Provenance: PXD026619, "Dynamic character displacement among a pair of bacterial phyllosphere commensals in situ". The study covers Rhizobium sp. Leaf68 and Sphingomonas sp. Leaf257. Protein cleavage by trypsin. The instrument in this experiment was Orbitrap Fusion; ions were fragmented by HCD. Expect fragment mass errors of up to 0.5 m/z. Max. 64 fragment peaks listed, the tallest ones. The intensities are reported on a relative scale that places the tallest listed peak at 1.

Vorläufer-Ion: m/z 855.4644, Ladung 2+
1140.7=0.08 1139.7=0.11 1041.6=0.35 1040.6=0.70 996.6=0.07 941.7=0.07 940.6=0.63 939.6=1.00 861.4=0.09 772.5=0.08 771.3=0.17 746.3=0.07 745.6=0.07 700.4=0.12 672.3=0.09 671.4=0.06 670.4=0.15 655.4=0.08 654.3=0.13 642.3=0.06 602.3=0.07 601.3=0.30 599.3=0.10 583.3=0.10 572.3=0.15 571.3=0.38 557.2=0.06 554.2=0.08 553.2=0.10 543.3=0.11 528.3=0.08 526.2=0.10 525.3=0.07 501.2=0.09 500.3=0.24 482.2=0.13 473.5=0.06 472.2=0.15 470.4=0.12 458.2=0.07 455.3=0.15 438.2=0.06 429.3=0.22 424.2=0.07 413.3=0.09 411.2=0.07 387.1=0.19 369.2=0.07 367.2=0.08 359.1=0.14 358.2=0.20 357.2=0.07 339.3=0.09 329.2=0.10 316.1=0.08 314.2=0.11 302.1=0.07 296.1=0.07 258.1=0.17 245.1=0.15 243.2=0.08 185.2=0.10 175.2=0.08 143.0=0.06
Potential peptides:
1. AADELAVTPAAVGQQIR (confidence 99%)
PTMs: none; Elemental formula: C73H124N22O25; Monoisotopic mass: 1708.9108 Da; Precursor mass error: +2.0 ppm; Bond coverage: 10 of 16; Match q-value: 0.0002; Neutral mass: 1708.914 Da; Order not fixed by the main ion series: P9-A11, G13-I16
Peak assignments: {"939.6": "y9", "1040.6": "y10", "940.6": "y9 iso1", "571.3": "b6", "1041.6": "y10 iso1", "601.3": "y5", "500.3": "b5", "387.1": "b4", "258.1": "b3", "771.3": "b8", "472.2": "a5", "670.4": "b7", "572.3": "b6 iso1", "482.2": "b5-H2O", "700.4": "y6", "470.4": "y9^2", "543.3": "a6", "1139.7": "y11", "526.2": "y4-H2O", "583.3": "y5-H2O", "501.2": "b5 iso1", "1140.7": "y11 iso1", "175.2": "y1", "369.2": "b4-H2O", "602.3": "y5 iso1", "671.4": "b7 iso1", "642.3": "a7", "143.0": "b2"}